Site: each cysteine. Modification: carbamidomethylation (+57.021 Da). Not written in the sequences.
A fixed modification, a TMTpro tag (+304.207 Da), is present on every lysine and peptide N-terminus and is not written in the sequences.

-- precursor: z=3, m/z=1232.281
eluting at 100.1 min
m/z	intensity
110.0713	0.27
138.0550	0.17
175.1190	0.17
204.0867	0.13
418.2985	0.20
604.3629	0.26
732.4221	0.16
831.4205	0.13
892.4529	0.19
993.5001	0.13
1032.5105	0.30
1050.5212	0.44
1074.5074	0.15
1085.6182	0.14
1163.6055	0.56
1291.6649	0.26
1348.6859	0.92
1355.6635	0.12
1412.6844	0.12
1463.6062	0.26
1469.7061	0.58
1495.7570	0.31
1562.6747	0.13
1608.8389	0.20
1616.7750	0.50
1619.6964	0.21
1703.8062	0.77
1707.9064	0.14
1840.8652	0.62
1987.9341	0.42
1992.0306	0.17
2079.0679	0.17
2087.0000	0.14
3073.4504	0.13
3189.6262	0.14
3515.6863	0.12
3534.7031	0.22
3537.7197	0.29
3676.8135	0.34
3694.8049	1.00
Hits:
#1 LADQCTGLQGFLVFHSFGGGTGSGFTSLLMER (prob. 0.99)
Bonds covered: 19 of 31
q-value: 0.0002
Ion assignments: 110.0713 is immonium H; 175.1190 is y1; 418.2985 is b1; 604.3629 is b3; 732.4221 is b4; 892.4529 is b5; 993.5001 is b6; 1032.5105 is b7-H2O; 1050.5212 is b7; 1163.6055 is b8; 1291.6649 is b9; 1348.6859 is b10; 1355.6635 is y13; 1412.6844 is y14; 1469.7061 is y15; 1495.7570 is b11; 1608.8389 is b12; 1616.7750 is y16; 1703.8062 is y17; 1707.9064 is b13; 1840.8652 is y18; 1987.9341 is y19; 1992.0306 is b15; 2079.0679 is b16; 2087.0000 is y20; 3073.4504 is y29-H2O

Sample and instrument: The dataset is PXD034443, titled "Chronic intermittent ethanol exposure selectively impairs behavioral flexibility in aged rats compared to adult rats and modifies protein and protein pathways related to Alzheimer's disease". Source organism: Rattus norvegicus. The sample was digested using trypsin. Analysis was carried out on Q Exactive HF.